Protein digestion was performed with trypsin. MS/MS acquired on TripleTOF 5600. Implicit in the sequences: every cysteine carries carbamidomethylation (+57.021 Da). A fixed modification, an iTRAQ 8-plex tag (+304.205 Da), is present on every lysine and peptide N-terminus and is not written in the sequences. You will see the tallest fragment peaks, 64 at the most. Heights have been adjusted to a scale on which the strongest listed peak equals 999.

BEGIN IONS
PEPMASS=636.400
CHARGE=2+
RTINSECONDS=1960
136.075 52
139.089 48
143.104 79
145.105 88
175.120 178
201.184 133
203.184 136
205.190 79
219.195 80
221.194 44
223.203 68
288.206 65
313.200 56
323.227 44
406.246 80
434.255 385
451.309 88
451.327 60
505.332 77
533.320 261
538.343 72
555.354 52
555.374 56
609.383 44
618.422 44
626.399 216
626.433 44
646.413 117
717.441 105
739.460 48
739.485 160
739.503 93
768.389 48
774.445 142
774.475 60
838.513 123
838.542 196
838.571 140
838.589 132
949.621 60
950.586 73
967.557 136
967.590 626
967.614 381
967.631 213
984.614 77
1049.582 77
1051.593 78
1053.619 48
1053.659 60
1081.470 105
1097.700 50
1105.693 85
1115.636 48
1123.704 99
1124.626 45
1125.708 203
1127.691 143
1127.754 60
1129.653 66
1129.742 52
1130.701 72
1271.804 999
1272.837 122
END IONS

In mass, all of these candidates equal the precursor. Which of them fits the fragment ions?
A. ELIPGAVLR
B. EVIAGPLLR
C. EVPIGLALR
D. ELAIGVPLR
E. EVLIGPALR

Answer B: EVIAGPLLR. Match counts for b and y ions: 6 for A, 13 for B, 8 for C, 6 for D and 10 for E.

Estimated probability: 99%
Ion assignments:
175.12 → y1
288.21 → y2
434.26 → b1
505.33 → a2
533.32 → b2
538.34 → y5-17
555.35 → y5
609.38 → y6-17
618.42 → a3
626.40 → y6
646.41 → b3
717.44 → b4
739.49 → y7
774.48 → b5
838.54 → y8
984.61 → b7
1097.70 → b8
1271.80 → prec